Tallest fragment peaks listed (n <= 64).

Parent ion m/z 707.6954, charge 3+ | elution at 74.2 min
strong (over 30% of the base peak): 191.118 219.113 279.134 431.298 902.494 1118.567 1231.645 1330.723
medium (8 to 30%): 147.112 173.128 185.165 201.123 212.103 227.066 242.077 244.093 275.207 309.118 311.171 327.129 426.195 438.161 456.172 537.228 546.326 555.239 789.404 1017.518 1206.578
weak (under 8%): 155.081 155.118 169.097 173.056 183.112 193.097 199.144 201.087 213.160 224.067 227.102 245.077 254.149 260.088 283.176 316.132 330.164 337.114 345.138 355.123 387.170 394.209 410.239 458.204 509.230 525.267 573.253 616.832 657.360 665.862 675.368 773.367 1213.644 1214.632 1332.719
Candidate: FAEDGATVVLTDLNEDGVKK, secure
Modified residues: none
Theoretical neutral mass: 2120.0637 Da
Intensity explained: 62%
Bonds covered: 12 of 19
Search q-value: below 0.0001
From protein: glucose 1-dehydrogenase [NAD(P)(+)] (BG04_4521, A0A0B6AXU1)
Position in protein: 24-43
Organism: Priestia megaterium
Fragment matches:
ion	m/z
y1	147.11
int(DG)	173.06
int(TV-CO)	173.13
int(TV-H2O)	183.11
int(VL-CO)	185.17
a2	191.12
int(VV)	199.14
int(AE)	201.09
int(TV)	201.12
int(VL)	213.16
b2	219.11
int(ED-H2O)	227.07
int(NE)	244.09
int(ED)	245.08
y2	275.21
int(LTD)	330.16
int(DGAT)	345.14
y4	431.30
y5	546.33
y6-H2O	657.36
y12(2+)	665.86
y6	675.37
y7	789.40
y8	902.49
y9	1017.52
y10	1118.57
y11-H2O	1213.64
y11-NH3	1214.63
y11	1231.65
y12	1330.72

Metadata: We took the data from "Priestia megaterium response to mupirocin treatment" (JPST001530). The sample analysed here came from Priestia megaterium NBRC 15308 = ATCC 14581. Experimental condition: strain: NBRC 15308 (ATCC 14581). The sample was digested using trypsin. Acquisition was done on Q Exactive.